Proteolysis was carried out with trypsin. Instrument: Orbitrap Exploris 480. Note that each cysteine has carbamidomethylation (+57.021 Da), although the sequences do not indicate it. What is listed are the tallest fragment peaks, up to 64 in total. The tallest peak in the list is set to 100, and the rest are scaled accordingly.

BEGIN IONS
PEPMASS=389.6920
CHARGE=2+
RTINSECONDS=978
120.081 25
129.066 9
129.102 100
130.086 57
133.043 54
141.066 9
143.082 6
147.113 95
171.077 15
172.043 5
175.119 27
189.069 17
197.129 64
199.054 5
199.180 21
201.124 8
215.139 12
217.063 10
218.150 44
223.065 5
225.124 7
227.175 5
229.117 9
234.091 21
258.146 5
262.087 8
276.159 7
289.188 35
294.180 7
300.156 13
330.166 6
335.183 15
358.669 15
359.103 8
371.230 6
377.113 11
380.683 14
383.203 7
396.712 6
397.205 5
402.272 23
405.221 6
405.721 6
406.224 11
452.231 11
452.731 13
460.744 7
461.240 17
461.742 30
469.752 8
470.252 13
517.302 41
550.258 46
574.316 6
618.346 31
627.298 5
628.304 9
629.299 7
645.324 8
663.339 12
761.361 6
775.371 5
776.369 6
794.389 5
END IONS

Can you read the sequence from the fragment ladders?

The neutral mass of the precursor (m/z 389.6920, 2+) is 777.369 Da.

From a start of water plus a proton (19.018), the y ions read from the C-terminal end:
y1 147.113: +128.095 = K
y2 218.150: +71.037 = A
y3 289.188: +71.038 = A
y4 402.272: +113.084 = L/I
y5 517.302: +115.030 = D
y6 618.346: +101.044 = T
Gap between the last y ion and the whole peptide (MH+): 160.03 = C(+57.02)

b series, read from the N-terminus, starting from a proton (1.007):
b2 262.087: +261.080 = tentatively C(+57.02) + T, or M(+15.99) + N, order unknown
b3 377.113: +115.026 = D

Matched peptide: CTDLAAK. Calculated mass: 777.369 Da. The steps do not tell L from I, so the letters chosen there are not shown by the ladders.

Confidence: 99%
Annotated peaks: 147.11 y(1), 218.15 y(2), 289.19 y(3), 402.27 y(4), 517.30 y(5), 618.35 y(6), 262.09 b(2), 377.11 b(3), 129.10 y(1)-H2O, 130.09 y(1)-NH3, 201.12 y(2)-NH3, 359.10 b(3)-H2O, 133.04 a(1), 234.09 a(2), 380.68 precursor-H2O++, 300.16 DLA internal, 330.17 TDL internal